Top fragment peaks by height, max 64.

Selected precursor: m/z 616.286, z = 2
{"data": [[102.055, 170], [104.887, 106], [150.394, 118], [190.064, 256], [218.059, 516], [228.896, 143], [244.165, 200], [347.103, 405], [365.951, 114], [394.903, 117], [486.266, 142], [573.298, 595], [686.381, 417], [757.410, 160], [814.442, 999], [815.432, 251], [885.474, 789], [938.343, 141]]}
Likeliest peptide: NCEAGAISQNPK, 0.90
PTMs: none
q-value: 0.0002
Protein match: 4Fe-4S dicluster domain-containing protein (CPZ25_018335, A0A4P9CC56)
Residues: 63-74
Organism: Eubacterium maltosivorans
Neutral mass: 1230.557 Da
Peak identities:
244.165 y2
486.266 y4
573.298 y5
686.381 y6
757.410 y7
814.442 y8
885.474 y9
218.059 b2
347.103 b3
190.064 a2
102.055 Imm-E

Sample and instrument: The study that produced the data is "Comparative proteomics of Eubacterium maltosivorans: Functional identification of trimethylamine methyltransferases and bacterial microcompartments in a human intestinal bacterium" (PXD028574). The sample material stems from Eubacterium maltosivorans. Sample conditions: material: cells; medium: basal medium with 2.5 g/L peptone and 2.5 g/L yeast extract; time: late exponential phase. Digest: trypsin. Precursors were fragmented using HCD; instrument: Orbitrap Exploris 480.